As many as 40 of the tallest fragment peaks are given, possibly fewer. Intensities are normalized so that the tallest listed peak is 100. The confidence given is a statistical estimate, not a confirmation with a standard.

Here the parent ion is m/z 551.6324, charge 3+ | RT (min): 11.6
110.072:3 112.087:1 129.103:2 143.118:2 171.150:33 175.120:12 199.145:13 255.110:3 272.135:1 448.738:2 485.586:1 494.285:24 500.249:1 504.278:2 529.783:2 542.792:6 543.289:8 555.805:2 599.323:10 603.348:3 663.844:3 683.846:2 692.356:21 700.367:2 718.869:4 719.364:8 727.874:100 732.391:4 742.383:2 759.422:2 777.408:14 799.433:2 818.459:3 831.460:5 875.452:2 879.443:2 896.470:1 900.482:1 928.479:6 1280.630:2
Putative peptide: VVAGESTIHGEEIRR 99%
Elemental formula: C69H117N23O24
Theoretical neutral mass: 1651.8642 Da
Backbone bonds with an ion: 8 of 14
Source protein: Phosphomannomutase (DVU_0685, Q72E93)
Position in protein: 114-128
Protein's organism: Nitratidesulfovibrio vulgaris
Measured neutral mass: 1651.875 Da
Stretches of unproven order: T7-I8, H9-R14
Labelled peaks:
y1	175.120
y7	896.470
y7 2+	448.738
y9 2+	555.805
y10 2+	599.323
y11 2+	663.844
y12 2+	692.356
y13 2+	727.874
y13 3+	485.586
y14 2+	777.408
b2	199.145
y6-NH3	742.383
y7-NH3	879.443
y12-NH3 2+	683.846
y13-H2O 2+	718.869
y13-NH3 2+	719.364
a2	171.150
imm(H)	110.072
imm(R-NH3)	112.087
Likely also present: DRVEVTVER/2 at m/z 551.80, with b2 272.135, b4 500.249, y4 504.278, y5 603.348, b6 700.367, y6 732.391, b7 799.433, y7 831.460, b8 928.479

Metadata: Species listed for the study: Nitratidesulfovibrio vulgaris str. Hildenborough and Methanococcus maripaludis S2. Recorded for this sample: material: whole cells; medium: CCMA medium, anaerobic, 37 °C; time: stationary phase. The protein sample was treated with trypsin for digestion. Instrument used: Orbitrap Exploris 480. Fragmentation used: HCD.